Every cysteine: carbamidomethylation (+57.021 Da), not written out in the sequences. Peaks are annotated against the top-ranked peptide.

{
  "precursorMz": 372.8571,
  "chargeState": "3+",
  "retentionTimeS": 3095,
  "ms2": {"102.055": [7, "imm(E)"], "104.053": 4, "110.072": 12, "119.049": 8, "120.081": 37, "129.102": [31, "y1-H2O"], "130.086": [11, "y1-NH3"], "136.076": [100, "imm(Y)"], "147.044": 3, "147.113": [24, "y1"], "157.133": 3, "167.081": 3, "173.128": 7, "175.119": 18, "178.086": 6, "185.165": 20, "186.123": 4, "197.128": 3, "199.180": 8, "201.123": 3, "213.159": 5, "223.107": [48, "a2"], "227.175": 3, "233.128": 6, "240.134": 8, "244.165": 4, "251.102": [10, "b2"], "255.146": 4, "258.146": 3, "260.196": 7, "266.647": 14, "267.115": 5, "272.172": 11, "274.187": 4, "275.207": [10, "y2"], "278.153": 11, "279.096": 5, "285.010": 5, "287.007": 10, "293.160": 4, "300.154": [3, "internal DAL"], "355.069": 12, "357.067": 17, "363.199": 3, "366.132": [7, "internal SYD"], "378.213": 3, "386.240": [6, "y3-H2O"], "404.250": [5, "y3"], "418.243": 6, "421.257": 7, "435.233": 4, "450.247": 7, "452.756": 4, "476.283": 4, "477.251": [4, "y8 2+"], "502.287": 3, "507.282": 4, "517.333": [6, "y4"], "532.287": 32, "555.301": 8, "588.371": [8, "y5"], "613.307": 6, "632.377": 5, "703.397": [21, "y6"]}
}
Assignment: YSYDALEKK - very strong, 99%
Mods: none; Calculated mass: 1115.5499 Da; Share of listed intensity explained: 45%; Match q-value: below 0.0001; Order not fixed by the main ion series: none

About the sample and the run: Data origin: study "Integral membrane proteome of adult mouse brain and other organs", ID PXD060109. The sample originates from Mus musculus. Sample details: genotype: wild type; material: spleen; extract: integral membrane fraction (carbonate-extracted); time: adult. The digest was prepared with trypsin.